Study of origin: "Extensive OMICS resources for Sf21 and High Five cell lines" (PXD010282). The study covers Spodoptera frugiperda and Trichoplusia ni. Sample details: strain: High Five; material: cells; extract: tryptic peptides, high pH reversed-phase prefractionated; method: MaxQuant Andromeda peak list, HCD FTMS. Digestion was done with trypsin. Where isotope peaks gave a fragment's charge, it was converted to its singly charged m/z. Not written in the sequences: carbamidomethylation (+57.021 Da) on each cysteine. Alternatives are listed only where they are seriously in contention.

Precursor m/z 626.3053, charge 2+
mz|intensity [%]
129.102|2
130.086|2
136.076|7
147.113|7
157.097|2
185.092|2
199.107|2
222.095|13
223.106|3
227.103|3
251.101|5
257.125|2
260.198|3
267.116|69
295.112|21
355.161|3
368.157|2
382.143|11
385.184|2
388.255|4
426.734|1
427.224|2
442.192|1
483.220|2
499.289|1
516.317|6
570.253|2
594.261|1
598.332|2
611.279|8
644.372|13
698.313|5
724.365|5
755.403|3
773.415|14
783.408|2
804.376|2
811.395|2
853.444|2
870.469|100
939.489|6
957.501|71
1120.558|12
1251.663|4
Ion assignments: y1 147.113; y2 260.198; y3 388.255; y4 516.317; y5 644.372; y6 773.415; y7 870.469; y8 957.501; y9 1120.558; b2 295.112; b3 382.143; y1-H2O 129.102; y1-NH3 130.086; y4-NH3 499.289; y6-H2O 755.403; y7-NH3 853.444; y7-H2O²⁺ 426.734; y7-NH3²⁺ 427.224; y8-H2O 939.489; a2 267.116; internal-SP-CO 157.097; internal-SP 185.092; internal-PE-CO 199.107; internal-YS-CO 223.106; internal-PE 227.103; internal-YS 251.101; internal-QQ 257.125; internal-PEQ 355.161; internal-QQQ 385.184; internal-SPEQ 442.192; internal-PEQQ 483.220; internal-PEQQQ 611.279; internal-PEQQQI 724.365; imm Y 136.076
Peptide call: MYSPEQQQIK
Estimated probability: 99%
Other candidates: none found
Calculated monoisotopic mass: 1250.5965 Da
Precursor mass error: -0.4 ppm
Bonds covered: 9 of 9
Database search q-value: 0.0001
Organism: Trichoplusia ni
Precursor neutral mass: 1250.596 Da